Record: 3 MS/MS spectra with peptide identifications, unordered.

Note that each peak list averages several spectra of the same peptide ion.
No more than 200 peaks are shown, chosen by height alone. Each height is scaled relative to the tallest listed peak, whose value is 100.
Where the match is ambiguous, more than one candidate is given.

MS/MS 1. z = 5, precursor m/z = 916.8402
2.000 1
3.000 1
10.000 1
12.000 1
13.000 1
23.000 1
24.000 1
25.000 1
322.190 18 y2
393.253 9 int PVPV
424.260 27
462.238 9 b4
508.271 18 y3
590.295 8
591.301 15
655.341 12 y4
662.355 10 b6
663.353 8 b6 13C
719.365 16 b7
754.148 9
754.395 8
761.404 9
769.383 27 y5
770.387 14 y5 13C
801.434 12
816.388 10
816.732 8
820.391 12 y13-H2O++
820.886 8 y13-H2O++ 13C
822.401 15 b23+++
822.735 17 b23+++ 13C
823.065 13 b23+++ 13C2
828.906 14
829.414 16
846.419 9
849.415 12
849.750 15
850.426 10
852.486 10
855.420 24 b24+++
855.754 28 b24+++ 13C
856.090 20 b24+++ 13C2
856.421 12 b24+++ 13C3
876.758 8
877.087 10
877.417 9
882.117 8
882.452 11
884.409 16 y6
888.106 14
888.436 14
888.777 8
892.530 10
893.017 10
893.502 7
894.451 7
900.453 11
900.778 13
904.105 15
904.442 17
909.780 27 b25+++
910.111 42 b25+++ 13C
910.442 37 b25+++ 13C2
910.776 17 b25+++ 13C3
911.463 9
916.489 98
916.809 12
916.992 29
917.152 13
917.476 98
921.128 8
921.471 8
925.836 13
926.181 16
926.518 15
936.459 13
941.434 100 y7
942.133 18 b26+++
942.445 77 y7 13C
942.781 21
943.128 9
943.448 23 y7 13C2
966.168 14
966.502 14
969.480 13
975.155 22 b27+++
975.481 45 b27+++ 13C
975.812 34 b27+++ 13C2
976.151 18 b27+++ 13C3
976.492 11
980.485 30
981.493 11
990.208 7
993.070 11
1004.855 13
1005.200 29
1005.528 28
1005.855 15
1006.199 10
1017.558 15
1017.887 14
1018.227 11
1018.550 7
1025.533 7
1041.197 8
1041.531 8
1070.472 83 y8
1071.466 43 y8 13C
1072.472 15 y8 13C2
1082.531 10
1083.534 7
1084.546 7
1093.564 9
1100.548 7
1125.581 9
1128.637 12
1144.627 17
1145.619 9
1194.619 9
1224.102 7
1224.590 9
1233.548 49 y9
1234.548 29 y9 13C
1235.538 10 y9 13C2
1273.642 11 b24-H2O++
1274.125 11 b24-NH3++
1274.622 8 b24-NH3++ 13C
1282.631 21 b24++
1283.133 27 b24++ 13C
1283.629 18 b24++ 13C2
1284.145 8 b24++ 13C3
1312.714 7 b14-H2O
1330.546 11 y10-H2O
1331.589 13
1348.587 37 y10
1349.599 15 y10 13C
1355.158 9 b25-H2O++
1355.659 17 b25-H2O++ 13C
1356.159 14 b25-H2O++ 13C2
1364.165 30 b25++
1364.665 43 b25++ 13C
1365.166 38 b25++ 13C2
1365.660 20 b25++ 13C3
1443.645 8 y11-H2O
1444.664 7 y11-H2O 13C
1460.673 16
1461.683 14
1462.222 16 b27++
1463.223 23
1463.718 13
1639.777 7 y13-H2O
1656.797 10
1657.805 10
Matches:
#1 EGKFSLGAGVGVVEHPYKDYDTDVYPVPVIN(+0.98)YEGDNFWFR (90%)
Theoretical neutral mass: 4579.1648 Da

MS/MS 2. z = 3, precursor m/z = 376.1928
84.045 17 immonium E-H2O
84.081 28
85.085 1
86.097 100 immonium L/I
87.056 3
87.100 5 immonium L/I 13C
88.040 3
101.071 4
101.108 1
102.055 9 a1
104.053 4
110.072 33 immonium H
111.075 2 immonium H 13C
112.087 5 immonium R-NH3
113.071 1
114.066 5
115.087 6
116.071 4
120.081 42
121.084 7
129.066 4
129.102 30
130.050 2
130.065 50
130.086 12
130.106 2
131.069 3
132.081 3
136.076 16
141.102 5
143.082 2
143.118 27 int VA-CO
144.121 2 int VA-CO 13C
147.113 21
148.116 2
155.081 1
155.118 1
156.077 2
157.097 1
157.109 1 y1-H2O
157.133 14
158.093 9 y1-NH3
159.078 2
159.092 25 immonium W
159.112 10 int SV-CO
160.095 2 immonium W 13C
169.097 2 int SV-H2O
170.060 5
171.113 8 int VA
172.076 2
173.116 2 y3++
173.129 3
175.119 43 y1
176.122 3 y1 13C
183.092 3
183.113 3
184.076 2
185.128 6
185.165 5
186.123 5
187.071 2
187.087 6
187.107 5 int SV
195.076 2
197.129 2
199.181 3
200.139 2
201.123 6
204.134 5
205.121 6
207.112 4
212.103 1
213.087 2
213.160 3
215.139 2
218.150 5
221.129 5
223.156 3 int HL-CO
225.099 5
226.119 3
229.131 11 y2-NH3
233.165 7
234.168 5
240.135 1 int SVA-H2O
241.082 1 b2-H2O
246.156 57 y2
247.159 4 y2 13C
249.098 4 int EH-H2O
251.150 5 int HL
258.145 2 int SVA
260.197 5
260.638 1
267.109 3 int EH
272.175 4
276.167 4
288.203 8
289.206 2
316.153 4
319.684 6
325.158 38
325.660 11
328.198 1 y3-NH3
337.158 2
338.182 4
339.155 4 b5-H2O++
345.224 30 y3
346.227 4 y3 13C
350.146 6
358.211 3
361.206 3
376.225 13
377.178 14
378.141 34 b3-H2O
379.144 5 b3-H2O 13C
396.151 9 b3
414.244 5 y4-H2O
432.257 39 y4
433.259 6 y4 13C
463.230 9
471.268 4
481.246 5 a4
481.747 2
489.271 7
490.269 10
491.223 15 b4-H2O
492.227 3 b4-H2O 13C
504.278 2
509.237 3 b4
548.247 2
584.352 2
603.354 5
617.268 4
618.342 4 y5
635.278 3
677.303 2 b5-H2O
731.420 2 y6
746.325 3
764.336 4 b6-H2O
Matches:
#1 EEHLWSVAR (98%)
Theoretical neutral mass: 1125.5567 Da

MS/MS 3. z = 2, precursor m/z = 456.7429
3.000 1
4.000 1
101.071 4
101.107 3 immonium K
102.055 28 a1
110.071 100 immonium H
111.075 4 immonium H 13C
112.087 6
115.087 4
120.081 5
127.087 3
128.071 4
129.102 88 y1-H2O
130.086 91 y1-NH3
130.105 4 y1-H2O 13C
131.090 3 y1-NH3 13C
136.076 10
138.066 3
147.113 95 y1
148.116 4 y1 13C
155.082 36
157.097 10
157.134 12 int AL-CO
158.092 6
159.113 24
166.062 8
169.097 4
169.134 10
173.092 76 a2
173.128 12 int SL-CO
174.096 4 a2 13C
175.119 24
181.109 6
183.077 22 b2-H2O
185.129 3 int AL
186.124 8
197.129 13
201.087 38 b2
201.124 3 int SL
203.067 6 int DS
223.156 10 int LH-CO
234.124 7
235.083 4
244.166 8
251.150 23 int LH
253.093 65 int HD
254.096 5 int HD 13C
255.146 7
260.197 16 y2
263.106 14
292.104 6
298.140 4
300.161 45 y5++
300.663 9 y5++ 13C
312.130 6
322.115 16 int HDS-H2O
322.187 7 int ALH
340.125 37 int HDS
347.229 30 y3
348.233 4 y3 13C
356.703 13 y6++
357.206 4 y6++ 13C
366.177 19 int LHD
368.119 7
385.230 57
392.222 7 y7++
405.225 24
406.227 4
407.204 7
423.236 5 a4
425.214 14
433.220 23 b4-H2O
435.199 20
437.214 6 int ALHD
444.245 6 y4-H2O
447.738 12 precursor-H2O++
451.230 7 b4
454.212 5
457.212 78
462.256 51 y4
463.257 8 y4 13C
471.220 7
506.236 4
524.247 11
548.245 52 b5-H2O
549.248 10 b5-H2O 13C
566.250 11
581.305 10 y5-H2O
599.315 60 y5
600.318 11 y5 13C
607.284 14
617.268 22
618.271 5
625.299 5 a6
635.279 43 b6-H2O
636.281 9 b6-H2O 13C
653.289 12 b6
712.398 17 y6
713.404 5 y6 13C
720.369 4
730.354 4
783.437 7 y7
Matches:
#1 EALHDSLK (99%)
Theoretical neutral mass: 911.4712 Da

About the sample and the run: The specimen is from Escherichia coli. Fragmentation was carried out by HCD.